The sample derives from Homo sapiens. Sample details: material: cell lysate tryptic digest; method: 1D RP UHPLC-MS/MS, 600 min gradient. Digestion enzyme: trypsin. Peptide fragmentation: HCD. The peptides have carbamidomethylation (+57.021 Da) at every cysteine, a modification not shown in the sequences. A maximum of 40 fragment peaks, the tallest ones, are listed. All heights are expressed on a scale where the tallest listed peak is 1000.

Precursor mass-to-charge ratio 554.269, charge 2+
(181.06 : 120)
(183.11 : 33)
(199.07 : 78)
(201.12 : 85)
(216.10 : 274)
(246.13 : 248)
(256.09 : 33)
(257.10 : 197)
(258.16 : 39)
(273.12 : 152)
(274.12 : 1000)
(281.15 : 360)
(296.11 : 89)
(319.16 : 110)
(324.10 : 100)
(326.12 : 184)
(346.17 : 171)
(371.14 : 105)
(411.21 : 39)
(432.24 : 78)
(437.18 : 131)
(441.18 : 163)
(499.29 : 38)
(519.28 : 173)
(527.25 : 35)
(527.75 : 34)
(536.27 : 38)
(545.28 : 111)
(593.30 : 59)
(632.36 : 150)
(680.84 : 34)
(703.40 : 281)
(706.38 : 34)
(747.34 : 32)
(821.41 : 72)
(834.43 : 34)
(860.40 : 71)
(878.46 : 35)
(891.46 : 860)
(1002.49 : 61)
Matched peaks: y3+ = 319.16, y4+ = 432.24, y6+ = 632.36, y7+ = 703.40, y8+ = 834.43, y9+ = 891.46, b2+ = 216.10, b3+ = 273.12, y10-NH3+ = 1002.49, b2-NH3+ = 199.07, b3-NH3+ = 256.09
First choice: SQGMALSLGDK with an M+1 precursor (probable)
Mods: none
Molecular formula: C45H79N13O17S
Protein: Coatomer subunit beta (COPB1, P53618)
Protein positions: 933-943
Taxon: Homo sapiens
Measured neutral mass: 1106.523 Da (M+1 peak)
Order not fixed by the main ion series: S1-Q2, L6-S7, G9-K11